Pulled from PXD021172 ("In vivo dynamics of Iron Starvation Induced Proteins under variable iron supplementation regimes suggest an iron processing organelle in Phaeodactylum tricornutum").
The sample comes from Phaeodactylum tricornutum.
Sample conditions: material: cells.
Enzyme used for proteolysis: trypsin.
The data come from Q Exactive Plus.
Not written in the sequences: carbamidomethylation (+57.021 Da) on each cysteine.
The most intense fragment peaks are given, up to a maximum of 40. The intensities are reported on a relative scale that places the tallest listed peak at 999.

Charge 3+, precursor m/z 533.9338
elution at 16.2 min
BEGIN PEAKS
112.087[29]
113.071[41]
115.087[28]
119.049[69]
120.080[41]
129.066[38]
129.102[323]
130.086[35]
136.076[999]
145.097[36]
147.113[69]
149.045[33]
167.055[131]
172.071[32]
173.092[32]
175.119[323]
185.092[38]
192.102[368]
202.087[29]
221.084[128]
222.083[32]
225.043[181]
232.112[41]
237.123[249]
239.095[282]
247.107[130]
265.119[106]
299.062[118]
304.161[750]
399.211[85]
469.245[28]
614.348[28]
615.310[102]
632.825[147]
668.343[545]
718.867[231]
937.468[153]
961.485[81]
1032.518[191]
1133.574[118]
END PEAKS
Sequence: YTAGNRPPQPVDER (0.99)
Chemical formula: C68H106N22O23
Protein match: PX domain-containing protein (PHATRDRAFT_45761, B7FZQ4)
Location: 267-280
Protein's organism: Phaeodactylum tricornutum
Neutral mass: 1598.780 Da
Annotated peaks:
BEGIN PEAKS
112.087[29] <imm R-NH3>
113.071[41] <?>
115.087[28] <?>
119.049[69] <?>
120.080[41] <?>
129.066[38] <internal-AG>
129.102[323] <?>
130.086[35] <?>
136.076[999] <imm Y>
145.097[36] <internal-TA-CO>
147.113[69] <?>
149.045[33] <?>
167.055[131] <?>
172.071[32] <internal-GN>
173.092[32] <internal-TA>
175.119[323] <y1>
185.092[38] <?>
192.102[368] <?>
202.087[29] <?>
221.084[128] <?>
222.083[32] <?>
225.043[181] <?>
232.112[41] <?>
237.123[249] <a2>
239.095[282] <?>
247.107[130] <b2-H2O>
265.119[106] <b2>
299.062[118] <?>
304.161[750] <y2>
399.211[85] <internal-AGNR>
469.245[28] <y8²⁺>
614.348[28] <?>
615.310[102] <y5>
632.825[147] <y11²⁺>
668.343[545] <y12²⁺>
718.867[231] <y13²⁺>
937.468[153] <y8>
961.485[81] <?>
1032.518[191] <?>
1133.574[118] <?>
END PEAKS